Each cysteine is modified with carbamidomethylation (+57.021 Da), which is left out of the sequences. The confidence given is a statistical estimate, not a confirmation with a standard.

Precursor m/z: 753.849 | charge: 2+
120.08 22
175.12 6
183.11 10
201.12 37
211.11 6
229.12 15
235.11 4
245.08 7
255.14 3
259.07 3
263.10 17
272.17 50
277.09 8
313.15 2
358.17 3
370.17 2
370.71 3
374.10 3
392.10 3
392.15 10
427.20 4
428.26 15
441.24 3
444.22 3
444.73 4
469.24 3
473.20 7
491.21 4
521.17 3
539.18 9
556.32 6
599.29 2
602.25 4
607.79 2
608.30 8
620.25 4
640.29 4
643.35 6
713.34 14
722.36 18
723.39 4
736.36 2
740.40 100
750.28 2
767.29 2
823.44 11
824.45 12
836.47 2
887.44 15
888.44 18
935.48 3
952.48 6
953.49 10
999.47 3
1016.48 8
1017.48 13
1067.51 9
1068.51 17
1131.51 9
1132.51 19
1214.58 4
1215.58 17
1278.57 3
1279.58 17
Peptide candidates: {"EVFDEM[+15.9949]PSQGVPR": "secure"}
Modifications: oxidation on M6
Molecular formula: C64H99N17O23S
Theoretical neutral mass: 1505.6820 Da
Share of listed intensity explained: 67%
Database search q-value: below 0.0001
Source protein: Pentatricopeptide repeat-containing protein (KIW84_041768, A0A9D5APR3)
Taxon: Pisum sativum
Neutral mass: 1505.683 Da
Labelled peaks:
m/z 175.12: y1
m/z 272.17: y2
m/z 428.26: y4
m/z 556.32: y5
m/z 643.35: y6
m/z 740.40: y7
m/z 370.71: y7(2+)
m/z 887.44: y8
m/z 444.22: y8(2+)
m/z 1016.48: y9
m/z 1131.51: y10
m/z 1278.57: y11
m/z 229.12: b2
m/z 491.21: b4
m/z 620.25: b5
m/z 767.29: b6
m/z 255.14: y2-17
m/z 723.39: y7-17
m/z 823.44: y8-64
m/z 952.48: y9-64
m/z 1067.51: y10-64
m/z 1214.58: y11-64
m/z 211.11: b2-18
m/z 358.17: b3-18
m/z 473.20: b4-18
m/z 602.25: b5-18
m/z 201.12: a2
m/z 235.11: internal FD-28
m/z 245.08: internal DE
m/z 259.07: internal EM[+15.9949]-18
m/z 263.10: internal FD
m/z 277.09: internal EM[+15.9949]
m/z 313.15: internal PSQ
m/z 370.17: internal PSQG
m/z 392.15: internal FDE
m/z 469.24: internal PSQGV
m/z 539.18: internal FDEM[+15.9949]
m/z 120.08: imm F

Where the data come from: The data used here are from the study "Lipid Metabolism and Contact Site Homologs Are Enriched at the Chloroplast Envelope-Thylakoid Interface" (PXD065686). Sample species: Lathyrus oleraceus. Sample details: material: chloroplast membrane fraction; extract: sucrose gradient membrane fraction, in-gel tryptic digest. Proteolysis: trypsin. Measured on Orbitrap Eclipse.